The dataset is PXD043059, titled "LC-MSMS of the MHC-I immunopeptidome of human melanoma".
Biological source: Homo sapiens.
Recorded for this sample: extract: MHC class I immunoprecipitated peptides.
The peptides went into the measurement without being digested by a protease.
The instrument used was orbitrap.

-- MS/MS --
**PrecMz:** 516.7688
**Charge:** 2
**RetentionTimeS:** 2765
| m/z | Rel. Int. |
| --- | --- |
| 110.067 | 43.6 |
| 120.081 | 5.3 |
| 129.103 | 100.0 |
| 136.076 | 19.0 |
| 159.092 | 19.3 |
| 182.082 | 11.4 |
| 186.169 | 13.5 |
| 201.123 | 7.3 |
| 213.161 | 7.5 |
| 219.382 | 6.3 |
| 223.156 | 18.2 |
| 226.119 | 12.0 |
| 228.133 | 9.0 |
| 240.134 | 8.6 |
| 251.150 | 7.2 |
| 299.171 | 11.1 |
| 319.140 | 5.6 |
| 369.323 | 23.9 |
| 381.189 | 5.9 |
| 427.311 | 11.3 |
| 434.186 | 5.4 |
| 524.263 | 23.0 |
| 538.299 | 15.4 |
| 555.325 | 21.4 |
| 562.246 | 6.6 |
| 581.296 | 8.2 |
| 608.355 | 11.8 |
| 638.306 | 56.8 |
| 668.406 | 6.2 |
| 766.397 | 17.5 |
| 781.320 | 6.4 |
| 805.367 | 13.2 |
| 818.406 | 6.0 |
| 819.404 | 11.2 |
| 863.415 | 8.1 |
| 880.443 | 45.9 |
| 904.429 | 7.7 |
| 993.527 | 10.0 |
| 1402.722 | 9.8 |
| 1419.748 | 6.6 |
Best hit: KVSGVHWGY
Conf.: 90%
Mods: none | Precursor error: +4.0 ppm | Bond coverage: 5 of 8 | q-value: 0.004 | Protein's organism: Homo sapiens | Observed mass: 1031.523 Da | Residues whose order the peaks leave open: S3-V5, W7-G8
Assignments: y1 (182.082) | y4 (562.246) | y7 (805.367) | y8 (904.429) | b6 (608.355) | immonium Y (136.076) | immonium W (159.092)
Likely interfering peptide: KQLNALNKNWRY, charge 3, m/z 516.62; its peaks: y3 (524.263) | b5 (555.325) | y4 (638.306) | y6 (880.443) | y7 (993.527) | y11 (1419.748)